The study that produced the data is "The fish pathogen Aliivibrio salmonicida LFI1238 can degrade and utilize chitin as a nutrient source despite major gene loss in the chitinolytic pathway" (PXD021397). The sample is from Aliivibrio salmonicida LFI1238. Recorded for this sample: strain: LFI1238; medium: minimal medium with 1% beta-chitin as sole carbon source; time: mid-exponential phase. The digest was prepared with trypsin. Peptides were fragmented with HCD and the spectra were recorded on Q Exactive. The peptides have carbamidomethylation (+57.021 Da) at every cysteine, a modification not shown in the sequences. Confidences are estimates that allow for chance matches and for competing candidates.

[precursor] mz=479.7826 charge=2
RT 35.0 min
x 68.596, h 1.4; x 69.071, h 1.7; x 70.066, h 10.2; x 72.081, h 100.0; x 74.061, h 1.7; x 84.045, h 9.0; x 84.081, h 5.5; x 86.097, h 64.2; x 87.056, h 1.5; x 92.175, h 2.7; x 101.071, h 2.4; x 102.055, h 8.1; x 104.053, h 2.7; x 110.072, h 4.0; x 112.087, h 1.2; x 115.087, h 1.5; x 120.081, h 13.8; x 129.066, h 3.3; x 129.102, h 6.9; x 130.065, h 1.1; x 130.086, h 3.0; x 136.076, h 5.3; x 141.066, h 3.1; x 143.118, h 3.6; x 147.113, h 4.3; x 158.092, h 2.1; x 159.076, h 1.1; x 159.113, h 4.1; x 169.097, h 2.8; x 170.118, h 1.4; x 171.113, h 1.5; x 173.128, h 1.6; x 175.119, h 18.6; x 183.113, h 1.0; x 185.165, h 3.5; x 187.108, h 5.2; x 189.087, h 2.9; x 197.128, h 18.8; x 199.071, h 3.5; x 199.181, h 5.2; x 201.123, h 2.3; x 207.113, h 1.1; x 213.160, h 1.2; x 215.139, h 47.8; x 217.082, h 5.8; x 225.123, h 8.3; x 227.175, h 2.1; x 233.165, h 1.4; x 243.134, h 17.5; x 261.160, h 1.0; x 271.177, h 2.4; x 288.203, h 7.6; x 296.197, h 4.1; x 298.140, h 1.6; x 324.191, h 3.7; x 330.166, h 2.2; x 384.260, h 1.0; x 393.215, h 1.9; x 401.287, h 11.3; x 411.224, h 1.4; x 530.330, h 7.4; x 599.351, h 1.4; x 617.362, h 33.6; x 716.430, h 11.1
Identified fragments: 175.12 = y1 +R, 288.20 = y2 +L, 401.29 = y3 +L, 530.33 = y4 +E, 617.36 = y5 +S, 716.43 = y6 +V, 243.13 = b2 +EL, 158.09 = y1-NH3, 271.18 = y2-NH3, 384.26 = y3-NH3, 599.35 = y5-H2O, 225.12 = b2-H2O, 324.19 = b3-H2O, 411.22 = b4-H2O, 102.06 = a1, 215.14 = a2, 159.11 = int(VS-CO), 169.10 = int(VS-H2O), 185.17 = int(LV-CO), 187.11 = int(VS), 189.09 = int(SE-CO), 199.07 = int(SE-H2O), 199.18 = int(LL-CO), 213.16 = int(LV), 217.08 = int(SE), 227.18 = int(LL), 330.17 = int(SEL), 72.08 = imm(V), 84.05 = imm(E-H2O), 86.10 = imm(L/I), 112.09 = imm(R-NH3)
Best match: ELVSELLR [very high]
Modified residues: none | Formula: C42H75N11O14 | Theoretical neutral mass: 957.5495 Da | Bond coverage: 6 of 7 | From protein: Gamma-glutamyl phosphate reductase (proA, B6EIF2) | Residues: 178-185 | Protein's organism: Aliivibrio salmonicida | Precursor neutral mass: 957.551 Da | Stretches of unproven order: E1-L2